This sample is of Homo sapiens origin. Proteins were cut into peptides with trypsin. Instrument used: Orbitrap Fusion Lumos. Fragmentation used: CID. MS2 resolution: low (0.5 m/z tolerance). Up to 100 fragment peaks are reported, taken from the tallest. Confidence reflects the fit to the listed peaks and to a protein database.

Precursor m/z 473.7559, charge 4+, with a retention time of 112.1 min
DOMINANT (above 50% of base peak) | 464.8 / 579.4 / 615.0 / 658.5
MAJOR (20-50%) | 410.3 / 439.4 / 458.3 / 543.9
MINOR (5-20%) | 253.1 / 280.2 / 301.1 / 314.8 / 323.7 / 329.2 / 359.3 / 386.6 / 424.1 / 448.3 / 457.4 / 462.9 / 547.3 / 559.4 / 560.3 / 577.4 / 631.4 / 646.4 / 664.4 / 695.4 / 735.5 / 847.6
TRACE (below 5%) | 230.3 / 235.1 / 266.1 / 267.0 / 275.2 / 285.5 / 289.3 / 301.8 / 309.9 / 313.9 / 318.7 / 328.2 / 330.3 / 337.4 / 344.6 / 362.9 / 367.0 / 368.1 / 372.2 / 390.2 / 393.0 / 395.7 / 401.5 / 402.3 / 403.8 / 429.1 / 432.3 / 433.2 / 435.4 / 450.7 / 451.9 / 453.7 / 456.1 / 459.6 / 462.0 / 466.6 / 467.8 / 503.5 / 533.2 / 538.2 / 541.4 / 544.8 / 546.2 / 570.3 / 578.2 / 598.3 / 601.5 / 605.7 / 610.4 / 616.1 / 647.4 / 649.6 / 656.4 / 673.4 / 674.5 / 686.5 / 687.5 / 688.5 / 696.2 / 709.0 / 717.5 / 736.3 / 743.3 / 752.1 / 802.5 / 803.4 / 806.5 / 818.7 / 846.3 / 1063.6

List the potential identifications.
(+229.16)-VFTSAAFHELGLHPH, 99%

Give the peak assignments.
  253.1 y2+
  329.2 b1+
  386.6 y10+++
  390.2 y3+
  410.3 y11+++
  439.4 y12+++
  458.3 b2-H2O+
  543.9 y9++
  559.4 b3-H2O+
  577.4 b3+
  579.4 y10++
  610.4 b9++
  615.0 y11++
  646.4 b4-H2O+
  647.4 b4-H2O+ isotope
  658.5 y12++
  664.4 b4+
  673.4 y6+
  674.5 y6+ isotope
  695.4 b11++
  709.0 y13++
  717.5 b5-H2O+
  735.5 b5+
  736.3 b5+ isotope
  752.1 b12++
  802.5 y7+
  806.5 b6+

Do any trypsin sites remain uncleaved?
No.

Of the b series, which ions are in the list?
b1, b3, b4, b5, b6, b9, b11 and b12.

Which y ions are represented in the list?
y2, y3, y6, y7, y9, y10, y11, y12 and y13.